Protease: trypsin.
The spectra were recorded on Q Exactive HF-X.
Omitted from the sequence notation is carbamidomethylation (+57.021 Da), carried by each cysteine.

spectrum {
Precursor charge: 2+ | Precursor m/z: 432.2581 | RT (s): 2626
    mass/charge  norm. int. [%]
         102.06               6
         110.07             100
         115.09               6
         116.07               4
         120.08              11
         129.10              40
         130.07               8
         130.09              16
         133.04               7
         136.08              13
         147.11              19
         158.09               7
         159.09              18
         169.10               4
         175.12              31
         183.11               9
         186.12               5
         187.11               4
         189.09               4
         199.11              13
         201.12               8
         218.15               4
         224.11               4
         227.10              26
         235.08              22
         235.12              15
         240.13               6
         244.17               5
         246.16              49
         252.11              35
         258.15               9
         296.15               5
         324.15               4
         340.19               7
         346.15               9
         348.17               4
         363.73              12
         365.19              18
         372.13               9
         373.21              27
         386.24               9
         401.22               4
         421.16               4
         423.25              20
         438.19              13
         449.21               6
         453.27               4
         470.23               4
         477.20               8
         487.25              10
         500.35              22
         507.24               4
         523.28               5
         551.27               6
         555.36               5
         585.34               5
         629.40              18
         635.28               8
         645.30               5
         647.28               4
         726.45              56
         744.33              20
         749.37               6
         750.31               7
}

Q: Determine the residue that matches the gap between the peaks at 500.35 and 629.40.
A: The gap amounts to 129.05; the matching residue is glutamate (E) at residue mass 129.04.

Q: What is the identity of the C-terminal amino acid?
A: R, arginine.

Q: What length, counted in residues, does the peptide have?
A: Residue count: 7.

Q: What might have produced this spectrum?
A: HPELLVR
Conf.: fairly confident

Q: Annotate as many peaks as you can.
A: y1+ 175.12 | y4+ 500.35 | y5+ 629.40 | y6+ 726.45 | y6++ 363.73 | b2+ 235.12 | y1-NH3+ 158.09 | b3-H2O+ 346.15 | p-H2O++ 423.25 | int PEL 340.19 | int PELL 453.27 | immonium E 102.06 | immonium H 110.07